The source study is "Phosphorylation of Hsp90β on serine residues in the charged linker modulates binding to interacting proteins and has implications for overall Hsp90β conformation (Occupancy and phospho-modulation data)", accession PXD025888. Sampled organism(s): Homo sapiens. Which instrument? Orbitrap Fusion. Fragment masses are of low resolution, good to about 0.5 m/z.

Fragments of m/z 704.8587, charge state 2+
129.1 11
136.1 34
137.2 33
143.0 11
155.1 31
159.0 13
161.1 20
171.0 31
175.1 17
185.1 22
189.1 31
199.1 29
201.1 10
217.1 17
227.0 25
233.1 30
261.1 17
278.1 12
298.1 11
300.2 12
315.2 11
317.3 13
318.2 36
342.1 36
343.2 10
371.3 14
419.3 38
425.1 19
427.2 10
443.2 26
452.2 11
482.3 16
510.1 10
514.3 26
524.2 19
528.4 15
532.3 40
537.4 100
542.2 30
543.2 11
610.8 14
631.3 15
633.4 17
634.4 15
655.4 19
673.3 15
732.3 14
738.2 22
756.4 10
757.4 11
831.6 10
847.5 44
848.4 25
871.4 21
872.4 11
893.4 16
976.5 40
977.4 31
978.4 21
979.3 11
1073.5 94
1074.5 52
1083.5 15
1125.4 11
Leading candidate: TSFPEDTVITYK(+8.01), 99%
Molecular formula: C58[13C]6H97N11[15N]2O22
Calculated mass: 1407.7013 Da
Mass error: +1.1 ppm
Source protein: Complement decay-accelerating factor (CD55, P08174)
Species: Homo sapiens
Measured neutral mass: 1407.703 Da
Peak assignments: y1 at 155.1; y2 at 318.2; y3 at 419.3; y4 at 532.3; y5 at 631.3; y6 at 732.3; y7 at 847.5; y8 at 976.5; y9 at 1073.5; y9++ at 537.4; y10++ at 610.8; b2 at 189.1; y2-H2O at 300.2; y4-H2O at 514.3; b2-H2O at 171.0; a2 at 161.1; immonium Y at 136.1; y7 isotope at 848.4; y8 isotope at 977.4; y9 isotope at 1074.5